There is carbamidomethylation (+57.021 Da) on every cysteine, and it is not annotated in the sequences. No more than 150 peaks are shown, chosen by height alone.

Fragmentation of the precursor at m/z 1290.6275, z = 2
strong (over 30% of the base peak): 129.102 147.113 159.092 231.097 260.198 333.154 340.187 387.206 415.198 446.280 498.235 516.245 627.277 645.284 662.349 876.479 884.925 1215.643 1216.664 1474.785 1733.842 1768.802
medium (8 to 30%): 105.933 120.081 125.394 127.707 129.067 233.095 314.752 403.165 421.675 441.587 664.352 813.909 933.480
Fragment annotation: 147.113 = y1, 260.198 = y2, 446.280 = y3, 662.349 = y5, 876.479 = y7, 1215.643 = y10, 333.154 = b3, 129.102 = y1-H2O, 415.198 = b4-NH3, 516.245 = b5-NH3, 645.284 = b6-NH3, 231.097 = TE internal, 340.187 = PIE internal, 120.081 = imm F, 159.092 = imm W
Peptide matches:
1. QFGVTEWCVNGSPIETLSEWIK (high)
Modifications: only the fixed ones
Calculated mass: 2579.2366 Da
Mass error: +1.5 ppm
Cleavages seen: 7 of 21
Taxon: Homo sapiens
Measured neutral mass: 2579.240 Da

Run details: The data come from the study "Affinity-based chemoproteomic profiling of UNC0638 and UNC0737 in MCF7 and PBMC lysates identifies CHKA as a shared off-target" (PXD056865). The sample material stems from Homo sapiens. Sample conditions: strain: MCF7; material: whole cell lysate; extract: affinity pull-down on immobilised UNC0965 (biotinylated UNC0638). The protease used was trypsin. Instrument for these spectra: Q Exactive. The peak lists were processed by MaxQuant, which moves fragments of known charge to their 1+ m/z.